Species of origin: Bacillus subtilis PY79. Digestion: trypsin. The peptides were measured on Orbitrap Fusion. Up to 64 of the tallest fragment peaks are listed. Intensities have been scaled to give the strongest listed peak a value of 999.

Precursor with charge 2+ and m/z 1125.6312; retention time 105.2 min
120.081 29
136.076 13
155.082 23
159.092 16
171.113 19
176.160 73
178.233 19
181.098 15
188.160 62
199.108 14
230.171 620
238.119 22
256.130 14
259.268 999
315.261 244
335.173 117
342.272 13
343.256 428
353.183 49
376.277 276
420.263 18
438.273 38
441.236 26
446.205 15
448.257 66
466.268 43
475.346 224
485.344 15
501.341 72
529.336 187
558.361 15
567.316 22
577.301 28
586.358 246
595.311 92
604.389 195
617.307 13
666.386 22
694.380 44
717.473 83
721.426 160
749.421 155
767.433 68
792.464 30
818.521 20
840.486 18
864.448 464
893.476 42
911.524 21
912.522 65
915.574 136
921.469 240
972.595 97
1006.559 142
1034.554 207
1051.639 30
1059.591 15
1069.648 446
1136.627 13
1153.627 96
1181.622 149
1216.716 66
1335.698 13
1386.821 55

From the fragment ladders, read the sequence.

Neutral precursor mass: 2249.248 Da, from m/z 1125.6312 at charge 2+.

The y ions, taken from the C-terminus, build up from water plus a proton (19.018):
y1 376.277: +357.259 = K(+229.16)
y2 475.346: +99.069 = V
y3 604.389: +129.043 = E
y4 717.473: +113.084 = L/I
y5 818.521: +101.048 = T
y6 915.574: +97.053 = P
y7 972.595: +57.021 = G
y8 1069.648: +97.053 = P
y9 1216.716: +147.068 = F
y11 1386.821: +170.105 = tentatively A + V, or G + L/I, order unknown
Subtracting the last y ion from MH+: 863.43 = a gap, left open

Series: b; read from: N-terminus; start: a proton (1.007):
b1 343.256: +342.249 = L/I with the terminal +229.16
b2 529.336: +186.080 = W
b3 586.358: +57.022 = G
b4 749.421: +163.063 = Y
b5 864.448: +115.027 = tentatively D
b6 921.469: +57.021 = G
b7 1034.554: +113.085 = L/I
b8 1181.622: +147.068 = F
b10 1335.698: +154.076 = tentatively G + P, order unknown

Sequence with mass gaps: [+229.1629]-LWGY<gap 115.027>GLFPGPTLEVK[+229.1629]. Any L could be I.

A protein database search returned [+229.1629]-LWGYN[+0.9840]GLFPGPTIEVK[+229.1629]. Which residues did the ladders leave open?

N[+0.9840] weighs 115.027, for the gap of 115.027.
The whole peptide comes to 2249.250 Da, against 2249.248 measured.

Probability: 0.99
Fragment annotation: 120.081 is F immonium | 136.076 is Y immonium | 155.082 is int PG | 159.092 is W immonium | 171.113 is int GL | 181.098 is int PT-18 | 199.108 is int PT | 230.171 is intact tag | 238.119 is int GPT-18 | 256.130 is int GPT | 315.261 is a(1) | 343.256 is b(1) | 353.183 is int PGPT | 376.277 is y(1) | 441.236 is int PTIE | 466.268 is int PGPTI | 475.346 is y(2) | 501.341 is a(2) | 529.336 is b(2) | 558.361 is a(3) | 586.358 is b(3) | 595.311 is int PGPTIE | 604.389 is y(3) | 717.473 is y(4) | 721.426 is a(4) | 749.421 is b(4) | 818.521 is y(5) | 864.448 is b(5) | 893.476 is a(6) | 915.574 is y(6) | 921.469 is b(6) | 972.595 is y(7) | 1006.559 is a(7) | 1034.554 is b(7) | 1051.639 is y(8)-18 | 1069.648 is y(8) | 1153.627 is a(8) | 1181.622 is b(8) | 1216.716 is y(9) | 1335.698 is b(10) | 1386.821 is y(11)